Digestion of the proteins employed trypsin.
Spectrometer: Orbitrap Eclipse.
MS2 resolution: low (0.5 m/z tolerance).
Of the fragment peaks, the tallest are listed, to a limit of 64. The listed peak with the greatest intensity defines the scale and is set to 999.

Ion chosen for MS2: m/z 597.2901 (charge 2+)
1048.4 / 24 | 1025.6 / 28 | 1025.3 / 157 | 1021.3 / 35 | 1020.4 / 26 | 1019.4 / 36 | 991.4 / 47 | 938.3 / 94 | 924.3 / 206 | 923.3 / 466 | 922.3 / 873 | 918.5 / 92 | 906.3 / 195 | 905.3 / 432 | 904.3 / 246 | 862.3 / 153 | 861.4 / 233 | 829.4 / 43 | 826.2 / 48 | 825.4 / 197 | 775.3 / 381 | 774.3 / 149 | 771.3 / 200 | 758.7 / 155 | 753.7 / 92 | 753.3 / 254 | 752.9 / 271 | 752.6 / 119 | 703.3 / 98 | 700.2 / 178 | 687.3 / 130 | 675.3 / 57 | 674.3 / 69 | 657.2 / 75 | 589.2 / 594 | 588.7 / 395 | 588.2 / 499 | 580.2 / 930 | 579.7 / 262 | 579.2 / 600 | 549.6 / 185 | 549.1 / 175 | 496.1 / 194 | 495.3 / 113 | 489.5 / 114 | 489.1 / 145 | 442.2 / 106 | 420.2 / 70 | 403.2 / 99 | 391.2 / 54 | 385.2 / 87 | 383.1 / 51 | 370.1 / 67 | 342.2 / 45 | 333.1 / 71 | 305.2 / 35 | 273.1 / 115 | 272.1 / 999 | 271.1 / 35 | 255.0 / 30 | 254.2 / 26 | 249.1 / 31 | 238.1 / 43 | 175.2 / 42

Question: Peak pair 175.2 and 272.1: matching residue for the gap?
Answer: The match is proline (P): gap 96.9, residue mass 97.1.

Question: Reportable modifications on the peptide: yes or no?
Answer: No, none to report.

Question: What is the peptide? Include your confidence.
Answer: GFQSSMNGIPR, near certain, 99%

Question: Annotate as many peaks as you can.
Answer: 175.2 [y1], 272.1 [y2], 385.2 [y3], 442.2 [y4], 687.3 [y6], 774.3 [y7], 861.4 [y8], 495.3 [y9 2+], 333.1 [b3], 420.2 [b4], 922.3 [b9], 1019.4 [b10], 254.2 [y2-H2O], 255.0 [y2-NH3], 403.2 [b4-NH3], 489.1 [b5-H2O], 904.3 [b9-H2O], 905.3 [b9-NH3], 305.2 [a3], 991.4 [a10], 588.2 [precursor-H2O 2+], 589.2 [precursor-NH3 2+], 862.3 [y8 isotope], 906.3 [b9-NH3 isotope], 923.3 [b9 isotope], 1020.4 [b10 isotope]

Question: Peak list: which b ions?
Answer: b3, b4, b9 and b10.

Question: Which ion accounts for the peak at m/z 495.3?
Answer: The m/z 495.3 peak is y9 2+, meaning the last 9 residues (QSSMNGIPR), charge 2+.

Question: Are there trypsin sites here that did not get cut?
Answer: No missed cleavages.

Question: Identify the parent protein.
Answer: mRNA export factor MEX67 (MEX67, Q99257), residues 583 to 593.